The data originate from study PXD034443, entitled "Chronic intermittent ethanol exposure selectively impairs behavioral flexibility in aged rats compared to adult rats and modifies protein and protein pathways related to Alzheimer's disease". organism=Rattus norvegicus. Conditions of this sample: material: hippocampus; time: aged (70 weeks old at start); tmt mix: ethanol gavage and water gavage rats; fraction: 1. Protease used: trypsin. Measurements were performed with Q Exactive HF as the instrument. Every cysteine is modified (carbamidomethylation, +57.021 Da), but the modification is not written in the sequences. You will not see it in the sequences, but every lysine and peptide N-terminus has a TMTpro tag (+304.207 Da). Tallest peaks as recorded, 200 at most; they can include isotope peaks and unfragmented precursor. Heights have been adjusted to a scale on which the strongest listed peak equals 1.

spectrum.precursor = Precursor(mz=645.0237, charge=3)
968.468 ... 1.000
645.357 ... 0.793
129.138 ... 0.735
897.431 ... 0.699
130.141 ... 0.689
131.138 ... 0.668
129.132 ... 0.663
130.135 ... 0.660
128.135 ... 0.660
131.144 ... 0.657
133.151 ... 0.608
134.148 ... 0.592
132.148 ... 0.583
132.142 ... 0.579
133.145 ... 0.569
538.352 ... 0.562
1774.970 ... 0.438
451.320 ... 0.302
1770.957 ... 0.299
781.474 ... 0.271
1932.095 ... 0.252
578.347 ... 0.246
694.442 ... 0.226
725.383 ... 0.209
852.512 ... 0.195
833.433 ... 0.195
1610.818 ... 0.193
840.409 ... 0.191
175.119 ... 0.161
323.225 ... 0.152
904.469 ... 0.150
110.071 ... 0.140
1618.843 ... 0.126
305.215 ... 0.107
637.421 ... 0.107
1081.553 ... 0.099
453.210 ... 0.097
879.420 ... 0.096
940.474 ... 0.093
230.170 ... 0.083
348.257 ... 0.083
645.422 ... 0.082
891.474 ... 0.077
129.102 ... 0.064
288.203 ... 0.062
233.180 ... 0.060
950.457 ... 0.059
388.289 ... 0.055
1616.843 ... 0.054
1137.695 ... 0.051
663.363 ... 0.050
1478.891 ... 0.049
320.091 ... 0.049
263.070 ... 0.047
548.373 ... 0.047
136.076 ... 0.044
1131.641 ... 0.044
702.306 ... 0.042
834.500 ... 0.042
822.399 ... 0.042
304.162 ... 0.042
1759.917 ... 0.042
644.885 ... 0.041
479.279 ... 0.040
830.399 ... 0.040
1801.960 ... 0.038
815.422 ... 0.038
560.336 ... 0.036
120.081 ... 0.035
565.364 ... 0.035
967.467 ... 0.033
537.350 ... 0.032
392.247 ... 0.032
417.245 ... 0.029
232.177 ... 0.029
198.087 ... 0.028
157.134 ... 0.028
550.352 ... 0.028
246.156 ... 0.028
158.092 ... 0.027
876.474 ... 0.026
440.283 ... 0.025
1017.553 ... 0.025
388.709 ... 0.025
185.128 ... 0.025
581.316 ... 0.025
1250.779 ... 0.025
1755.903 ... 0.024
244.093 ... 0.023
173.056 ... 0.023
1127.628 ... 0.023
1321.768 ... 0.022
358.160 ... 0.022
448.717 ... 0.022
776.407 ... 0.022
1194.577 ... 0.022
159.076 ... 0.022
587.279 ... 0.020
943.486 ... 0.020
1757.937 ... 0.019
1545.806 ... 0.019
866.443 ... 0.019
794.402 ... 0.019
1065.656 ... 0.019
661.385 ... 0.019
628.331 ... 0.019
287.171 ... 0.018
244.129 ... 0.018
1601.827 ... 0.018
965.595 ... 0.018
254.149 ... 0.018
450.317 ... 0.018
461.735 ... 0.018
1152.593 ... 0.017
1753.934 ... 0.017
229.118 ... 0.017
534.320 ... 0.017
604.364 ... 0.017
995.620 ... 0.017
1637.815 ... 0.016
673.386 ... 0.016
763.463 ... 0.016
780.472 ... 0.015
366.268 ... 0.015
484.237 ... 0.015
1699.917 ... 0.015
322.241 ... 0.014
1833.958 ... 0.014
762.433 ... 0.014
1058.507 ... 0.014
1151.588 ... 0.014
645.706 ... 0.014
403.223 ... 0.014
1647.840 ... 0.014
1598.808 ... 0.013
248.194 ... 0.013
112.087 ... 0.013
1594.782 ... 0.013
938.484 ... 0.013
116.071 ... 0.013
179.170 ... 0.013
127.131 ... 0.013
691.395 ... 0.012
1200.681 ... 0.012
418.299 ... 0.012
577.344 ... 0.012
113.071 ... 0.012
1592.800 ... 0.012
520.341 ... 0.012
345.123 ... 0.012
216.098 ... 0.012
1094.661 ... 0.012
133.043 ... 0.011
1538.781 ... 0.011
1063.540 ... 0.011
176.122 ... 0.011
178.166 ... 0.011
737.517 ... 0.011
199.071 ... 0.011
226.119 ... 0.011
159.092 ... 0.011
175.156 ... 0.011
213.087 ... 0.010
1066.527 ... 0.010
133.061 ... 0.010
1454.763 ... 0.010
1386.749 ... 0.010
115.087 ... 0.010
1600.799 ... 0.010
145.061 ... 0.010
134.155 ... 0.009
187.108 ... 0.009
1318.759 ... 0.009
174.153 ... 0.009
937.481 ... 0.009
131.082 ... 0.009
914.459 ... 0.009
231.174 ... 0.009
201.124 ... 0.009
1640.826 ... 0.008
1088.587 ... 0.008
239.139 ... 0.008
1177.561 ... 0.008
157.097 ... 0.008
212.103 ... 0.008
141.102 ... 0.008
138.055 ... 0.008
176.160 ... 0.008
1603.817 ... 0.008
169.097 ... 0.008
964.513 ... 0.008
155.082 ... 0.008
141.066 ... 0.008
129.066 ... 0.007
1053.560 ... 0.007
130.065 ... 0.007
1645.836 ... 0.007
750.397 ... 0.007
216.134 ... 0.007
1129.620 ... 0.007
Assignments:
m/z 451.320: y1
m/z 538.352: y2
m/z 637.421: y3
m/z 694.442: y4
m/z 781.474: y5
m/z 852.512: y6
m/z 965.595: y7
m/z 392.247: b1
m/z 479.279: b2
m/z 578.347: b3
m/z 725.383: b4
m/z 840.409: b5
m/z 897.431: b6
m/z 968.468: b7
m/z 1081.553: b8
m/z 1152.593: b9
m/z 520.341: y2-H2O
m/z 763.463: y5-H2O
m/z 834.500: y6-H2O
m/z 560.336: b3-H2O
m/z 661.385: b4-CH4SO
m/z 776.407: b5-CH4SO
m/z 822.399: b5-H2O
m/z 833.433: b6-CH4SO
m/z 879.420: b6-H2O
m/z 904.469: b7-CH4SO
m/z 950.457: b7-H2O
m/z 1017.553: b8-CH4SO
m/z 1063.540: b8-H2O
m/z 1088.587: b9-CH4SO
m/z 550.352: a3
m/z 940.474: a7
m/z 1053.560: a8
m/z 129.066: int(GA)
m/z 129.102: int(GV-CO)
m/z 131.082: int(AS-CO)
m/z 141.066: int(AS-H2O)
m/z 145.061: int(SG)
m/z 157.097: int(GV)
m/z 157.134: int(AI-CO)
m/z 159.076: int(AS)
m/z 169.097: int(SV-H2O)
m/z 173.056: int(DG)
m/z 185.128: int(AI)
m/z 187.108: int(SV)
m/z 198.087: int(ASG-H2O)
m/z 216.098: int(ASG)
m/z 226.119: int(SGV-H2O)
m/z 244.093: int(DGA)
m/z 244.129: int(SGV)
m/z 263.070: int(M[+15.9949]D)
m/z 320.091: int(M[+15.9949]DG)
m/z 305.215: intact tag
m/z 127.131: reporter
m/z 128.135: reporter
m/z 129.132: reporter
m/z 129.138: reporter
m/z 130.135: reporter
m/z 130.141: reporter
m/z 131.138: reporter
m/z 131.144: reporter
m/z 132.142: reporter
m/z 132.148: reporter
m/z 133.145: reporter
m/z 133.151: reporter
m/z 134.148: reporter
m/z 134.155: reporter
Candidates, best first:
- SSVM[+15.9949]DGAIASGVSK 0.99
Theoretical neutral mass: 1932.0483 Da | Precursor mass error: +0.5 ppm | Explained intensity: 71% | Bonds covered: 13 of 13